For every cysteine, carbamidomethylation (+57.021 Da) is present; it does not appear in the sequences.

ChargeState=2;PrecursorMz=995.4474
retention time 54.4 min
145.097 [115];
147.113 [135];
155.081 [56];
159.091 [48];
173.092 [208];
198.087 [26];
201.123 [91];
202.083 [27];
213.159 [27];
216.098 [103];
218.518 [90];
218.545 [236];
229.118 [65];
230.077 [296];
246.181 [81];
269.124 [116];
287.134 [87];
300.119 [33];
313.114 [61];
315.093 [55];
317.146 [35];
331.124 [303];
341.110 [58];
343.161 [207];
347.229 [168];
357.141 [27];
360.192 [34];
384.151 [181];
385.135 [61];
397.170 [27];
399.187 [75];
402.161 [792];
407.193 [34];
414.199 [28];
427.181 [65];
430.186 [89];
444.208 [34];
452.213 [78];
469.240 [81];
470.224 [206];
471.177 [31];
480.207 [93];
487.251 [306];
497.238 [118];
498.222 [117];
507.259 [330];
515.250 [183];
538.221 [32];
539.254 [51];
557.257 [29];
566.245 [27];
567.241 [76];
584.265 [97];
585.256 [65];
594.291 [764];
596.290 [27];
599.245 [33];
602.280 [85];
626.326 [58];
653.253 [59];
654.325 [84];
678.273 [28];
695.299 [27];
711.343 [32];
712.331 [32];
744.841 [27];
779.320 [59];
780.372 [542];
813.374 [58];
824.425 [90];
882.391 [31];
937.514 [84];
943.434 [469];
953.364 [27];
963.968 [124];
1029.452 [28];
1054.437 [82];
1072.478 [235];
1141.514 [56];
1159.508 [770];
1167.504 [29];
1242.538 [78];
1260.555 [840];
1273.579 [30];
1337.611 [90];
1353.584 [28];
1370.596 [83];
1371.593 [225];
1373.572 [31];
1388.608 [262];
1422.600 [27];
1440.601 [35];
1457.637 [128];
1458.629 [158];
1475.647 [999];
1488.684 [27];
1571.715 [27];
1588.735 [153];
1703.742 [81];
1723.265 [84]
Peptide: ATNDLSQTSEYWSCTVK
Est. probability: 99%
Modifications: only the fixed ones
Precursor error: +0.8 ppm
Matched intensity: 78%
Bonds covered: 15 of 16
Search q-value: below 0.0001
Species: Drosophila melanogaster
Precursor neutral mass: 1988.880 Da
Residues the ladder does not order: A1-T2
Annotated peaks: 1475.65 [y12] | 1260.56 [y10] | 402.16 [b4] | 1159.51 [y9] | 594.29 [y5] | 780.37 [y6] | 943.43 [y7] | 507.26 [y4] | 487.25 [a5] | 331.12 [int TND] | 230.08 [int ND] | 1388.61 [y11] | 1072.48 [y8] | 1371.59 [y11-NH3] | 173.09 [b2] | 343.16 [int NDL] | 515.25 [b5] | 384.15 [b4-H2O] | 347.23 [y3] | 1458.63 [y12-NH3] | 1588.74 [y13] | 147.11 [y1] | 1457.64 [y12-H2O] | 497.24 [b5-H2O] | 498.22 [b5-NH3] | 269.12 [b3-H2O] | 145.10 [a2] | 216.10 [int TN] | 584.27 [b6-H2O] | 201.12 [int LS] | 287.13 [b3] | 602.28 [b6] | 1370.60 [y11-H2O] | 1703.74 [y14] | 246.18 [y2] | 1242.54 [y10-H2O] | 229.12 [int DL] | 585.26 [b6-NH3] | 313.11 [int TND-H2O] | 385.14 [b4-NH3] | 813.37 [b8-H2O] | 155.08 [b2-H2O] | 159.09 [immonium W] | 317.15 [int SQT] | 444.21 [int TNDL] | 712.33 [b7-H2O] | 1029.45 [b10-H2O] | 1571.72 [y13-NH3] | 202.08 [int ND-CO] | 198.09 [int TN-H2O]

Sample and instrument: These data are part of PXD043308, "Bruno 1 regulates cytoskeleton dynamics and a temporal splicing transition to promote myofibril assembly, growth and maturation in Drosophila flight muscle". The biological material was derived from Drosophila melanogaster. Conditions of this sample: material: flight muscle. Cleaved with trypsin. Instrument = Q Exactive HF; fragmentation = HCD.